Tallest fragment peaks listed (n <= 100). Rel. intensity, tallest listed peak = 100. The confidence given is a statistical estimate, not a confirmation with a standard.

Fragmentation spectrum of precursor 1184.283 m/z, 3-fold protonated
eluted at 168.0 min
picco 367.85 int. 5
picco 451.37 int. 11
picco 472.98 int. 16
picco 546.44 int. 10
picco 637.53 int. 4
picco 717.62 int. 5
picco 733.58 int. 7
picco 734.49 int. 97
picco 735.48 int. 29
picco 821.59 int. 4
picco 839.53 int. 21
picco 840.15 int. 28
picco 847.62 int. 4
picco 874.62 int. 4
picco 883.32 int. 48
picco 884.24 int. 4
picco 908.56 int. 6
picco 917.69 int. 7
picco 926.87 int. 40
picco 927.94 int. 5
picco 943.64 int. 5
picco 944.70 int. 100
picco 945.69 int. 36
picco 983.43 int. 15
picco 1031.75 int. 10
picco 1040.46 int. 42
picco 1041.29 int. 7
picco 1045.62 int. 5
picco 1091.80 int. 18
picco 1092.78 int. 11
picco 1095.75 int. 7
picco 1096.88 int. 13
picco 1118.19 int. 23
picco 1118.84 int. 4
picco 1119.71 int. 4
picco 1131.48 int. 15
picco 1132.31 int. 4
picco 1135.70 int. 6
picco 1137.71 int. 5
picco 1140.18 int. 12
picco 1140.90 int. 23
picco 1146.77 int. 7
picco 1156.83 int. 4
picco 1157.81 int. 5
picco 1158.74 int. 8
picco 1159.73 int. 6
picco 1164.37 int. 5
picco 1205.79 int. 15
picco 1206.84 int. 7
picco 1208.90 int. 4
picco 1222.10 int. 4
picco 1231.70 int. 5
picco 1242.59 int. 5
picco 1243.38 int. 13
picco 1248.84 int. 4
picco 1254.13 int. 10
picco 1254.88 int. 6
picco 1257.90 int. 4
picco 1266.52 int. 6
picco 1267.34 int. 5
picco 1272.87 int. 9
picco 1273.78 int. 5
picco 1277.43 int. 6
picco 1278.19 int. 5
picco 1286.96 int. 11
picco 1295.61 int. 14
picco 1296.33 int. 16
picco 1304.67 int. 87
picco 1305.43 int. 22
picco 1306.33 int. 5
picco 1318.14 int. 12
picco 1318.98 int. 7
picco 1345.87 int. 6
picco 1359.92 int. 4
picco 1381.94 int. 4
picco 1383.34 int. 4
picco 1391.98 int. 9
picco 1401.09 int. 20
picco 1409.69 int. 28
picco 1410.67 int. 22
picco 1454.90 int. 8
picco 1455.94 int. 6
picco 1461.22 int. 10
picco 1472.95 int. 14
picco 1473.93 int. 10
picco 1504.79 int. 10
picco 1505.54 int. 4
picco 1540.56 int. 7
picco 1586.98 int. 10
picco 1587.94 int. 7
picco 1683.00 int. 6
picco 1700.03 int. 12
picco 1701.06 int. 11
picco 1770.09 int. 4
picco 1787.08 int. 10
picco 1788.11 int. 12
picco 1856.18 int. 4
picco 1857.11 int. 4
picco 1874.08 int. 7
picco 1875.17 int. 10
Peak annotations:
mz,ion
367.85,y(4)++
451.37,y(1)
472.98,y(6)++
546.44,y(7)++
637.53,y(3)
734.49,y(4)
735.48,y(4) isotope
839.53,y(12)++
847.62,y(5)
883.32,y(13)++
926.87,y(14)++
944.70,y(6)
945.69,y(6) isotope
983.43,y(15)++
1040.46,y(16)++
1045.62,b(10)
1091.80,y(7)
1092.78,y(7) isotope
1096.88,y(17)++
1140.18,y(18)++
1158.74,b(11)
1159.73,b(11) isotope
1205.79,y(8)
1206.84,y(8) isotope
1254.13,y(20)++
1272.87,b(12)
1273.78,b(12) isotope
1318.14,y(21)++
1359.92,b(13)
1381.94,y(22)++
1409.69,b(26)++
1454.90,b(14)-H2O
1455.94,b(14)-H2O isotope
1461.22,y(24)++
1472.95,b(14)
1473.93,b(14) isotope
1586.98,b(15)
1587.94,b(15) isotope
1700.03,b(16)
1701.06,b(16) isotope
1787.08,b(17)
1788.11,b(17) isotope
1874.08,b(18)
1875.17,b(18) isotope
Top hit: LETEASTGQQLNSLNLSSPFDLNFPLPGEK(tmtpro), high
Elemental formula: C151[13C]7H249N37[15N]2O53
Calculated monoisotopic mass: 3549.8163 Da
Bonds covered: 19 of 29
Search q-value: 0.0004
Source protein: Mini-chromosome maintenance complex-binding protein (MCMBP, Q9BTE3)
Residues: 206-235
Neutral mass: 3549.827 Da
Residues whose order the peaks leave open: L1-S6, T7-G8, P19-L22, G28-E29

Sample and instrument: organism=Homo sapiens. The study maps protein targets of stereochemically defined, alkyne-tagged tryptoline acrylamide electrophiles (stereoprobes) in human cancer cells. It combines protein-directed and cysteine-directed activity-based protein profiling of compound-treated cells. Each run appears to combine several compound treatments in one multiplexed sample. The sample: strain: Ramos; material: cells. The digest was prepared with trypsin. Fragmentation technique: CID. The fragment scans are low resolution (about ±0.5 m/z).